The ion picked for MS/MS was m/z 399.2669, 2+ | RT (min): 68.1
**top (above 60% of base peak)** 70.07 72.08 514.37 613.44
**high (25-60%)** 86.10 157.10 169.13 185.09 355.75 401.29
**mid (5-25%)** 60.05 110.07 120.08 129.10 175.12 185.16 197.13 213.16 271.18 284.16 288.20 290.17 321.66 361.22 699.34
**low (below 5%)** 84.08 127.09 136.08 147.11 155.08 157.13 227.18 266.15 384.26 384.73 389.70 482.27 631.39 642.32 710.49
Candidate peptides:
1) SPVILLR, probability 0.99
Modifications: none; Monoisotopic mass: 796.5171 Da; Mass error: +2.7 ppm; Share of listed intensity explained: 84%; Bonds covered: 6 of 6; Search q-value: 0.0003; Measured neutral mass: 796.519 Da; Order taken from the database: none
Assignments: 60.05 a1; 70.07 P immonium; 72.08 V immonium; 86.10 L/I immonium; 157.10 a2; 169.13 int. PV-CO; 175.12 y1; 185.09 b2; 185.16 int. VI-CO; 197.13 int. PV; 213.16 int. VI; 227.18 int. IL; 266.15 b3-H2O; 271.18 y2-NH3; 284.16 b3; 288.20 y2; 355.75 y6(2+); 384.26 y3-NH3; 401.29 y3; 514.37 y4; 613.44 y5; 710.49 y6

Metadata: The biological source of the sample is Homo sapiens. Sample conditions: material: cells; extract: anti-Flag immunoprecipitation. For digestion, trypsin was used. Tandem mass spectra were obtained on Q Exactive HF by means of HCD fragmentation.